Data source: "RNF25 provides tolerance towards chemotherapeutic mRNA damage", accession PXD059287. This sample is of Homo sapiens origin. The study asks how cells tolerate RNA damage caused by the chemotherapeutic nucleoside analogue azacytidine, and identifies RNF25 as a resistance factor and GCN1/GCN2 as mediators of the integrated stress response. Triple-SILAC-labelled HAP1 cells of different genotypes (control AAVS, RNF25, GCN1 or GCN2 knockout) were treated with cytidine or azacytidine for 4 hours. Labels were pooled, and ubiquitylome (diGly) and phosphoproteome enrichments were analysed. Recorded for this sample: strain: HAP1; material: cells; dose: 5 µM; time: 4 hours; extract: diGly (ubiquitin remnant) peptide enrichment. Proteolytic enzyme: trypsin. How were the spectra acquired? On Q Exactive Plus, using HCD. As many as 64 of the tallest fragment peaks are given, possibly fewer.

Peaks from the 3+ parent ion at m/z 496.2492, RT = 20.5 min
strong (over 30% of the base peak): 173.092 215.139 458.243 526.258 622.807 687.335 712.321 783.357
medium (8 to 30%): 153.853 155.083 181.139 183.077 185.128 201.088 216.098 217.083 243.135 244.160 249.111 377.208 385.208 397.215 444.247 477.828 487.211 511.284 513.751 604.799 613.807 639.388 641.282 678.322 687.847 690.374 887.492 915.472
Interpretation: LEEAEK(+4)AADESER(+6) (99%)
Intensity explained: 69%
Backbone bonds with an ion: 9 of 12
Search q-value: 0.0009
Neutral mass: 1485.726 Da
Stretches of unproven order: E3-E5, S11-E12
Fragment ions:
* 173.09 = internal EA-CO
* 181.14 = y1
* 183.08 = internal EA-H2O
* 201.09 = internal EA
* 215.14 = a2
* 217.08 = internal ES
* 243.14 = b2
* 397.22 = y3
* 458.24 = y8^2
* 513.75 = y9-H2O^2
* 526.26 = y4
* 613.81 = y11-H2O^2
* 622.81 = y11^2
* 641.28 = y5
* 678.32 = y12-H2O^2
* 687.34 = y12^2
* 712.32 = y6
* 783.36 = y7
* 915.47 = y8